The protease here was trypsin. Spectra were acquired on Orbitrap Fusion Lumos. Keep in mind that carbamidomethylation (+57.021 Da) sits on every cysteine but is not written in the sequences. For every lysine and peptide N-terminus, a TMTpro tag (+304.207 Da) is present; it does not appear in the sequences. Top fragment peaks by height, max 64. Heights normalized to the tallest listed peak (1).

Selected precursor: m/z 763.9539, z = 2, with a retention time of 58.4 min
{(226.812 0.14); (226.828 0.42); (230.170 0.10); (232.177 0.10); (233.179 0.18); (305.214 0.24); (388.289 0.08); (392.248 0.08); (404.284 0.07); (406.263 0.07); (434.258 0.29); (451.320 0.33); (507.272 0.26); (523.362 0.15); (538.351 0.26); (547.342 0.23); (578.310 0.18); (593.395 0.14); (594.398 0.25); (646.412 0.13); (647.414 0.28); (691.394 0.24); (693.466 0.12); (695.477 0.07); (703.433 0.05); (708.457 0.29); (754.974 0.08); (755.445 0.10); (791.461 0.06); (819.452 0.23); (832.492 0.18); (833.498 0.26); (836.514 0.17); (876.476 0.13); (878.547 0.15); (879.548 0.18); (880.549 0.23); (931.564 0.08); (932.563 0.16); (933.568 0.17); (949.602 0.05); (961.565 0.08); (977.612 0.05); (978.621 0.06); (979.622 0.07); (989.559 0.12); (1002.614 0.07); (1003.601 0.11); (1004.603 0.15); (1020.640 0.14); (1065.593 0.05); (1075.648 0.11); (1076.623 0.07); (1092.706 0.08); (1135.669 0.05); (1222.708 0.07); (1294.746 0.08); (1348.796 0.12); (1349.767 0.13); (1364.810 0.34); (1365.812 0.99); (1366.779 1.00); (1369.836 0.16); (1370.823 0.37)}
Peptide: SDALQGLSK
Match confidence: 0.99
Modified residues: only the fixed ones | Chemical formula: C54[13C]14H117N13[15N]4O21 | Calculated monoisotopic mass: 1525.8961 Da | Mass error: -1.9 ppm | Bond coverage: 8 of 8 | Neutral mass: 1525.893 Da | Order taken from the database: none
Annotated peaks: 451.320 y1, 538.351 y2, 708.457 y4, 836.514 y5, 949.602 y6, 1020.640 y7, 1135.669 y8, 392.248 b1, 507.272 b2, 578.310 b3, 691.394 b4, 819.452 b5, 876.476 b6, 989.559 b7, 791.461 a5, 961.565 a7, 755.445 parent-NH3^2, 305.214 cleaved tag